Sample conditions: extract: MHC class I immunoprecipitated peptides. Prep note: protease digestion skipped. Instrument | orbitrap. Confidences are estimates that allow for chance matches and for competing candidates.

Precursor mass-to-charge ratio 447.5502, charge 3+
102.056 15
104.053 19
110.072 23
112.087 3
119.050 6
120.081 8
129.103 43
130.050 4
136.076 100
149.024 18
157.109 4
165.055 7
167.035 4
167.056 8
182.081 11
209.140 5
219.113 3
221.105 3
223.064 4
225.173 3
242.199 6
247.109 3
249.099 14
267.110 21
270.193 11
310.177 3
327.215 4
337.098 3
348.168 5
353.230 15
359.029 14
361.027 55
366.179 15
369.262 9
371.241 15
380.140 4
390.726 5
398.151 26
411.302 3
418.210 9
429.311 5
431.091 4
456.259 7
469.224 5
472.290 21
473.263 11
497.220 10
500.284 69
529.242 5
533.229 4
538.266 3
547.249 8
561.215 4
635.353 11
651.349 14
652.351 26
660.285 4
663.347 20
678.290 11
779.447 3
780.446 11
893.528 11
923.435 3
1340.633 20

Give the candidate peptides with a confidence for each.
RITEYMEHVY
Confidence: near certain
Competing matches: n/a

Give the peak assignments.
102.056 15 E immonium
104.053 19 M immonium
110.072 23 H immonium
112.087 3 R-NH3 immonium
119.050 6 ?
120.081 8 ?
129.103 43 ?
130.050 4 ?
136.076 100 Y immonium
149.024 18 ?
157.109 4 ?
165.055 7 ?
167.035 4 ?
167.056 8 ?
182.081 11 y1
209.140 5 ?
219.113 3 ?
221.105 3 ?
223.064 4 ?
225.173 3 ?
242.199 6 a2
247.109 3 ?
249.099 14 int(EH-H2O)
267.110 21 int(EH)
270.193 11 b2
310.177 3 ?
327.215 4 ?
337.098 3 ?
348.168 5 int(EHV-H2O)
353.230 15 b3-H2O
359.029 14 ?
361.027 55 ?
366.179 15 int(EHV)
369.262 9 ?
371.241 15 b3
380.140 4 int(MEH-H2O)
390.726 5 ?
398.151 26 int(MEH)
411.302 3 ?
418.210 9 y3
429.311 5 ?
431.091 4 ?
456.259 7 ?
469.224 5 ?
472.290 21 a4
473.263 11 ?
497.220 10 int(MEHV)
500.284 69 b4
529.242 5 y4-H2O
533.229 4 ?
538.266 3 ?
547.249 8 y4
561.215 4 int(YMEH)
635.353 11 a5
651.349 14 ?
652.351 26 ?
660.285 4 y5-H2O
663.347 20 b5
678.290 11 y5
779.447 3 ?
780.446 11 ?
893.528 11 ?
923.435 3 b7
1340.633 20 precursor

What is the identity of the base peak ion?
m/z 136.076 is due to Y immonium, that is, the immonium ion of tyrosine.